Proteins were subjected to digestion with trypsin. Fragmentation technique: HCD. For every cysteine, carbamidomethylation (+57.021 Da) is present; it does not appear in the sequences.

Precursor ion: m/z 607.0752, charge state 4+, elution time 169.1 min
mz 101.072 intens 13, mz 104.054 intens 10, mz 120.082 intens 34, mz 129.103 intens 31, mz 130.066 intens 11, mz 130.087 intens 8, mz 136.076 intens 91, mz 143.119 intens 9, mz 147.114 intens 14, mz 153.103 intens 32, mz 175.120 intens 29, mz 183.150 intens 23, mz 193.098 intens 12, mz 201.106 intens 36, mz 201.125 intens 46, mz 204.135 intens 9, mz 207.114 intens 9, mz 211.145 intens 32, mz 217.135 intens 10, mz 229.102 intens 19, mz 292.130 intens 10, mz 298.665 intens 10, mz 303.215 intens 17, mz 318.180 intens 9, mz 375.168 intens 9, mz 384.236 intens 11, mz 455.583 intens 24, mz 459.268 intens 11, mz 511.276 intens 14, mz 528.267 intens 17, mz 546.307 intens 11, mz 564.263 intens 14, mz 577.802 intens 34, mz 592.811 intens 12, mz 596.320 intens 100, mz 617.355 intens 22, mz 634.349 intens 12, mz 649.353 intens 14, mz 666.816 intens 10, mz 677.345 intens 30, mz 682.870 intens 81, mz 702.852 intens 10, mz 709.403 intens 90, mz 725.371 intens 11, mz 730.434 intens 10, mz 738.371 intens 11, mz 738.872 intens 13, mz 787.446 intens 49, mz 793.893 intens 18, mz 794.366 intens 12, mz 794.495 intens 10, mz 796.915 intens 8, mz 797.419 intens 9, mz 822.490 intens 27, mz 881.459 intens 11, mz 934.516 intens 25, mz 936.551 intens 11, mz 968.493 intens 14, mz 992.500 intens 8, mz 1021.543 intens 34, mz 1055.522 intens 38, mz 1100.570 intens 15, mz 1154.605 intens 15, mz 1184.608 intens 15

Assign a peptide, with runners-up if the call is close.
{"LRNPDLIQAGYYSFGLANEKR": 0.99}

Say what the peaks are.
101.072 [imm Q] | 120.082 [imm F] | 136.076 [imm Y] | 175.120 [y1] | 292.130 [internal AGY] | 298.665 [b5^2] | 303.215 [y2] | 318.180 [internal FGL] | 384.236 [b3] | 511.276 [y9^2] | 546.307 [y4] | 592.811 [y10^2] | 596.320 [b5] | 702.852 [y12^2] | 709.403 [b6] | 730.434 [y6] | 738.371 [y13^2] | 738.872 [y13^2 isotope] | 787.446 [y7] | 793.893 [y14-NH3^2] | 794.495 [a7] | 822.490 [b7] | 934.516 [y8] | 1021.543 [y9] | 1184.608 [y10]

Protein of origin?
NACHT, LRR and PYD domains-containing protein 2 (NLRP2, Q9NX02), residues 545 to 565.